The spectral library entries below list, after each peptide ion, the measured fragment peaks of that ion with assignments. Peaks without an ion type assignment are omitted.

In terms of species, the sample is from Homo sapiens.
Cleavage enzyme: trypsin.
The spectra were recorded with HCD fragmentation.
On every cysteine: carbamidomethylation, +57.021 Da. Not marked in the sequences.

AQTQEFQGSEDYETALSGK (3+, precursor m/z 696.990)
• 120.081 — 54 (imm. F)
• 129.103 — 22 (y1-H2O)
• 136.076 — 64 (imm. Y)
• 147.113 — 17 (y1)
• 155.082 — 11 (internal TA-H2O)
• 173.093 — 32 (internal TA)
• 183.077 — 27 (b2-NH3)
• 199.072 — 17 (internal SE-H2O)
• 200.104 — 55 (b2)
• 204.135 — 33 (y2)
• 212.103 — 12 (internal QT-H2O)
• 217.083 — 15 (internal SE)
• 230.114 — 34 (internal QT)
• 245.078 — 11 (internal ED)
• 258.110 — 15 (internal QE)
• 276.135 — 19 (internal FQ)
• 283.141 — 11 (b3-H2O)
• 291.168 — 95 (y3)
• 293.114 — 11 (internal YE)
• 301.151 — 18 (b3)
• 341.146 — 11 (internal TQE-H2O)
• 359.158 — 30 (internal TQE)
• 387.166 — 12 (internal QEF-H2O)
• 389.132 — 15 (internal GSED)
• 404.252 — 47 (y4)
• 405.176 — 13 (internal QEF)
• 411.201 — 13 (b4-H2O)
• 429.212 — 13 (b4)
• 475.289 — 41 (y5)
• 540.244 — 19 (b5-H2O)
• 541.233 — 12 (b5-NH3)
• 558.255 — 50 (b5)
• 576.339 — 100 (y6)
• 683.808 — 14 (y13-H2O++)
• 815.376 — 11 (b7-H2O)
• 833.380 — 14 (b7)
• 868.447 — 58 (y8)
• 983.472 — 77 (y9)
• 1112.514 — 27 (y10)
• 1199.542 — 13 (y11)
• 1221.503 — 13 (b11)
• 1256.570 — 50 (y12)
P(correct): 0.99

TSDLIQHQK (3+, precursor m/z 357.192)
• 101.071 — 13 (imm. Q)
• 110.072 — 24 (imm. H)
• 129.103 — 17 (y1-H2O)
• 130.087 — 13 (y1-NH3)
• 147.113 — 25 (y1)
• 161.092 — 74 (a2)
• 171.077 — 9 (b2-H2O)
• 175.071 — 14 (internal SD-CO)
• 189.087 — 28 (b2)
• 199.181 — 26 (internal LI-CO)
• 201.124 — 66 (internal DL-CO)
• 203.066 — 29 (internal SD)
• 227.175 — 6 (internal LI)
• 229.118 — 27 (internal DL)
• 257.161 — 13 (y2-H2O)
• 258.145 — 21 (y2-NH3)
• 266.125 — 24 (internal QH)
• 275.171 — 22 (y2)
• 286.103 — 9 (b3-H2O)
• 304.113 — 19 (b3)
• 316.150 — 37 (internal SDL)
• 327.190 — 24 (y5++)
• 375.219 — 5 (y6-NH3++)
• 379.209 — 10 (internal IQH)
• 383.732 — 52 (y6++)
• 394.183 — 8 (internal QHQ)
• 412.230 — 61 (y3)
• 429.234 — 8 (internal SDLI)
• 432.732 — 6 (y7-NH3++)
• 441.245 — 54 (y7++)
• 475.756 — 11 (y8-H2O++)
• 484.762 — 92 (y8++)
• 522.279 — 33 (y4-H2O)
• 523.262 — 49 (y4-NH3)
• 540.289 — 73 (y4)
• 636.346 — 10 (y5-NH3)
• 653.374 — 100 (y5)
• 766.458 — 24 (y6)
P(correct): 0.99

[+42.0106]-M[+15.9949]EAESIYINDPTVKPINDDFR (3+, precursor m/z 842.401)
• 136.076 — 7 (imm. Y)
• 162.058 — 7 (a1)
• 190.053 — 100 (b1)
• 249.161 — 11 (internal IY-CO)
• 255.099 — 8 (b2-CH4SO)
• 277.155 — 8 (internal IY)
• 319.096 — 69 (b2)
• 322.189 — 64 (y2)
• 330.132 — 8 (internal EAE)
• 390.133 — 60 (b3)
• 437.214 — 11 (y3)
• 651.347 — 49 (y11++)
• 876.425 — 55 (y7)
• 903.958 — 44 (y15++)
• 1004.508 — 70 (y8)
• 1301.687 — 45 (y11)
P(correct): 0.99